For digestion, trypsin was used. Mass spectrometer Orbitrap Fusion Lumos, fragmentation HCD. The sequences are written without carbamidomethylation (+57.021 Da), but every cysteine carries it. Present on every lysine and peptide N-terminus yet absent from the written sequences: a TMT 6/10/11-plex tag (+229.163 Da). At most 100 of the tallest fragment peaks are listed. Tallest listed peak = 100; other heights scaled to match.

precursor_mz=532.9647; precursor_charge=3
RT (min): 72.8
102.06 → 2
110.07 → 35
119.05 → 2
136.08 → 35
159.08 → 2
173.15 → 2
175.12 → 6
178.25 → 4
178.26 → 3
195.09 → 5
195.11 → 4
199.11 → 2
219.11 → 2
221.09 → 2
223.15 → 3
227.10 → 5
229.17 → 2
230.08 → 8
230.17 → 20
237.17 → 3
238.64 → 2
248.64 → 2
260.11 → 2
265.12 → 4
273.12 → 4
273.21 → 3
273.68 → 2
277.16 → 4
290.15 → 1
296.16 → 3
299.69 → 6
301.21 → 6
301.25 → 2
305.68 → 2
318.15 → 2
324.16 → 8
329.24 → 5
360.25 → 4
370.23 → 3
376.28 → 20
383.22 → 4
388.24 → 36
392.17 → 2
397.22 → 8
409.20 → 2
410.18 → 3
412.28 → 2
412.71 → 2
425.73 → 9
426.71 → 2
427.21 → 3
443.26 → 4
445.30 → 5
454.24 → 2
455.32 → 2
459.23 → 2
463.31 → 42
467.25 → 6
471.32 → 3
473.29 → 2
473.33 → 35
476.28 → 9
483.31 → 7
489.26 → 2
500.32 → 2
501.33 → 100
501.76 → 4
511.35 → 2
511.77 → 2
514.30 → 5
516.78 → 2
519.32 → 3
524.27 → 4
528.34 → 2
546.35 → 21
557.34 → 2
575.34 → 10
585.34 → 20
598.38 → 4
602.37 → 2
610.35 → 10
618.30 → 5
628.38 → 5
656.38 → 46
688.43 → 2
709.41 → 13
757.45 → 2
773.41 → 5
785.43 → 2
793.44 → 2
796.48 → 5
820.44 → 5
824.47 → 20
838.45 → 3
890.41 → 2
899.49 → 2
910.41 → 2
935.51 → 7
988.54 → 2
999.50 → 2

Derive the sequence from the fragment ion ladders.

For precursor m/z 532.9647 and charge 3+: neutral mass 1595.872 Da.

y ladder from the C-terminus, baseline water + proton = 19.018:
y1 376.28: +357.26 = K(+229.16)
y2 463.31: +87.03 = S
y3 610.35: +147.04 = M(+15.99)
y4 773.41: +163.06 = Y
y6 999.50: +226.09 = perhaps E + P (order unknown)
From the last y ion to the intact peptide (MH+): 597.38 = an open gap

In the b series, reading runs from the N-terminus and begins at a proton (1.007):
b1 301.21: +300.20 = A with the terminal +229.16
b2 388.24: +87.03 = S
b3 501.33: +113.09 = L/I
b4 598.38: +97.05 = P
b6 824.47: +226.09 = perhaps E + P (order unknown)

Putting the steps together: ASLP<226.09>YM[Oxidation]SK. This is not a full sequence. Leu and Ile weigh the same, so both are written L.

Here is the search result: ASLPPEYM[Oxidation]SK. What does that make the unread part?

PE weighs 226.095, for the gap of 226.09.
Peptide mass: 1595.863 Da (calculated).

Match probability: 99%
Peaks accounted for:
* 102.06 = immonium E
* 136.08 = immonium Y
* 195.11 = int(PP)
* 199.11 = int(PE-28)
* 223.15 = y2-18^2
* 227.10 = int(PE)
* 230.17 = whole tag
* 273.21 = a1
* 273.68 = y3-64^2
* 301.21 = b1
* 305.68 = y3^2
* 324.16 = int(PPE)
* 360.25 = a2
* 370.23 = b2-18
* 376.28 = y1
* 388.24 = b2
* 445.30 = y2-18
* 463.31 = y2
* 473.33 = a3
* 483.31 = b3-18
* 501.33 = b3
* 546.35 = y3-64
* 598.38 = b4
* 610.35 = y3
* 709.41 = y4-64
* 773.41 = y4
* 796.48 = a6
* 824.47 = b6
* 838.45 = y5-64
* 935.51 = y6-64
* 999.50 = y6